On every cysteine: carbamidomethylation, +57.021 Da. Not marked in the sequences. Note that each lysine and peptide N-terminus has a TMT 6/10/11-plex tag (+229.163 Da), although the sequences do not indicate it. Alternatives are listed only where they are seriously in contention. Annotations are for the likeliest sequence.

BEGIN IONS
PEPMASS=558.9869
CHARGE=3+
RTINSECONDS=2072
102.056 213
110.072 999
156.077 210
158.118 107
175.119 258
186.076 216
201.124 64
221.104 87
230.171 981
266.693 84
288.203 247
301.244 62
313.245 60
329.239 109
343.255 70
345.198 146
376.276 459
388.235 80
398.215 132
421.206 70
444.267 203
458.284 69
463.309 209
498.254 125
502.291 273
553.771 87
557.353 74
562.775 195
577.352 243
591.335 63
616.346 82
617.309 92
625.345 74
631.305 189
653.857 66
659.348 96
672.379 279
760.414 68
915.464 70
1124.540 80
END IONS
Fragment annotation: 102.06 -> imm E, 230.17 -> intact tag, 266.69 -> y2^2+, 301.24 -> a1, 329.24 -> b1, 376.28 -> y1, 388.24 -> y4^2+, 444.27 -> b2, 502.29 -> y6^2+, 557.35 -> b3, 616.35 -> y8^2+, 672.38 -> b4
Likeliest peptide: VDIDVENERK - secure, 99%
Mass error: +2.1 ppm | Share of listed intensity explained: 40% | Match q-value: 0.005 | From protein: Interferon-gamma-inducible GTPase Ifgga4 protein (F830016B08Rik, G3UWE2) | Residues: 185-194 | Species: Mus musculus | Order taken from the database: V5-E6, N7-E8

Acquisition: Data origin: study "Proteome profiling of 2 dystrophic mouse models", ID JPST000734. The sample is from Mus musculus. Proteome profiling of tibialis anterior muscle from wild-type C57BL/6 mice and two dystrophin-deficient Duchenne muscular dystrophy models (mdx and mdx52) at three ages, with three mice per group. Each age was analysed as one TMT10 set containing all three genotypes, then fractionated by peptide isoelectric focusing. Sample details: strain: C57BL/6 background; material: tibialis anterior muscle; health: mixed: healthy and Duchenne muscular dystrophy models; time: 16 weeks of age; multiplexed genotypes: wild type, mdx, mdx52 (3 mice each); fraction: IEF fraction 40. The digesting enzyme was trypsin. Fragment spectra were generated by HCD and measured on Q Exactive.